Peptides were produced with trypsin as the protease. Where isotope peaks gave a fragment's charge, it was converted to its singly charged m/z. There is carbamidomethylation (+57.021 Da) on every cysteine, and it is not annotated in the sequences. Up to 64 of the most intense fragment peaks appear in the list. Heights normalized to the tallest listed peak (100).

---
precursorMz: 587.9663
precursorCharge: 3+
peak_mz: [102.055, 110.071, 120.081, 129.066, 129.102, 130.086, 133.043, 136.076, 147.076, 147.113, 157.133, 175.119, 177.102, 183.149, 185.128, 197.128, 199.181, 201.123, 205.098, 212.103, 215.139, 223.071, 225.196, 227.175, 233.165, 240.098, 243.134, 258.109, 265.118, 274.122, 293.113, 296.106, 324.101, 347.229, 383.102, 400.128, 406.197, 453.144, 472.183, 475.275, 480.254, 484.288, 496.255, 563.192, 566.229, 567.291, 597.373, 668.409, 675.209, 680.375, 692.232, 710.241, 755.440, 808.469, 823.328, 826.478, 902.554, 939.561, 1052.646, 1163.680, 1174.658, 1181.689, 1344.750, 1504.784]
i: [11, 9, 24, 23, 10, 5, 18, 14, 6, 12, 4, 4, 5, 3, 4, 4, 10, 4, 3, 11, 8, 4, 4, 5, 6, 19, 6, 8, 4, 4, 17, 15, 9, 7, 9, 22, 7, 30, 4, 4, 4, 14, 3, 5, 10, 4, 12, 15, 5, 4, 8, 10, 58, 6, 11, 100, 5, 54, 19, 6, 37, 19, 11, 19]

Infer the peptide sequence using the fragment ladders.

Precursor at m/z 587.9663 and 3+, hence neutral mass 1760.877 Da.

Take water plus a proton (19.018) as the start and read the y series from the C-terminus:
y1 147.113: +128.095 = K
y3 347.229: +200.116 = possibly L/I + S, or T + V
y4 484.288: +137.059 = H
y5 597.373: +113.085 = L/I
y6 668.409: +71.036 = A
y7 755.440: +87.031 = S
y8 826.478: +71.038 = A
y9 939.561: +113.083 = L/I
y10 1052.646: +113.085 = L/I
y11 1181.689: +129.043 = E
y12 1344.750: +163.061 = Y
y13 1504.784: +160.034 = C(+57.02)
From the final y ion to the whole peptide (MH+): 257.10 = possibly A + W, or C(+57.02) + P, or E + Q

b ions read from the N-terminal end; the starting point is a proton (1.007):
b2 258.109: +257.102 = possibly A + W, or C(+57.02) + P, or E + Q
b? 710.241: +452.132 = unidentified residues
b? 823.328: +113.087 = L/I

The steps fix {257.102}CYELLASALH{200.116}K, where a mass stands for residues that they leave open. I and L are not distinguished.

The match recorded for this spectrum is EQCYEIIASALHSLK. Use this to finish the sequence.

Gap 257.102 -> EQ (257.101)
Gap 200.116 -> SL (200.116)
Total: 1760.877 Da calculated, 1760.877 Da from the precursor.

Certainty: 99%
Annotated peaks:
- a1, 102.055
- imm H, 110.071
- y1-H2O, 129.102
- y1-NH3, 130.086
- imm C(cam), 133.043
- imm Y, 136.076
- y1, 147.113
- internal IA-CO, 157.133
- internal IA, 185.128
- internal II-CO, 199.181
- internal SL, 201.123
- internal EI-CO, 215.139
- internal II, 227.175
- b2-H2O, 240.098
- internal EI, 243.134
- b2, 258.109
- internal YE-CO, 265.118
- internal YE, 293.113
- internal CY-CO, 296.106
- internal CY, 324.101
- y3, 347.229
- b3-H2O, 400.128
- internal YEI, 406.197
- internal CYE, 453.144
- y4, 484.288
- b4-H2O, 563.192
- internal CYEI, 566.229
- y5, 597.373
- y6, 668.409
- b5-H2O, 692.232
- b5, 710.241
- y7, 755.440
- y8-H2O, 808.469
- b6, 823.328
- y8, 826.478
- y9, 939.561
- y10, 1052.646
- y11-H2O, 1163.680
- y11, 1181.689
- y12, 1344.750
- y13, 1504.784